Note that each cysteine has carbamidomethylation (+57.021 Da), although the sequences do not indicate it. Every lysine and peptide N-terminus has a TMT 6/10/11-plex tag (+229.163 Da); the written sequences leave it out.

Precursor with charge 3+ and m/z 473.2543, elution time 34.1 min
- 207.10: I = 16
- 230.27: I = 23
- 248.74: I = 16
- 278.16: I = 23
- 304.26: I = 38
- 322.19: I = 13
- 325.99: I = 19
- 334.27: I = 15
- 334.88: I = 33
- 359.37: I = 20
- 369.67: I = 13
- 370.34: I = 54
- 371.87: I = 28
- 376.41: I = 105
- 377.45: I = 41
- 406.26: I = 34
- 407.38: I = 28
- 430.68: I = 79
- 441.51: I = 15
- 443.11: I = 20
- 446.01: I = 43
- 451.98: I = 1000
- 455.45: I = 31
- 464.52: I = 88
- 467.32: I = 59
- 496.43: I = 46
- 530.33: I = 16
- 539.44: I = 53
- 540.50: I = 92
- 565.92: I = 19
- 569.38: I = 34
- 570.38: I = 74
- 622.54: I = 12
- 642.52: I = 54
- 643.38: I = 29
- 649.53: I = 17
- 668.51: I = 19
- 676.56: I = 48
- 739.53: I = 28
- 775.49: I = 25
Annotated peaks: 359.37 (y3) | 496.43 (y4) | 371.87 (y6++) | 464.52 (y8++) | 676.56 (b4) | 775.49 (b5)
Proposed peptide: IM[Oxidation]GEVM[Oxidation]HALR
Probability: 0.90
Modified residues: oxidation on M2 and oxidation on M6; Elemental formula: C57[13C]4H105N16[15N]O17S2; Calculated monoisotopic mass: 1416.7420 Da; Mass error: -0.7 ppm; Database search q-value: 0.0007; Source protein: LIM domain-binding protein 3 (Ldb3, Q9JKS4); Protein positions: 613-622; Protein's organism: Mus musculus; Precursor neutral mass: 1416.741 Da

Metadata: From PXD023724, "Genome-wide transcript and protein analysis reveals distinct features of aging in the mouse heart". In terms of species, the sample is from Mus musculus. Recorded for this sample: strain: Diversity Outbred; material: heart; mixed in run: 10 mice of ages 6, 12 and 18 months, both sexes. Enzyme used for proteolysis: trypsin. The peptide ions were fragmented by CID; the mass spectrometer was Orbitrap Fusion. Low-resolution MS/MS; allow 0.5 m/z on fragment masses.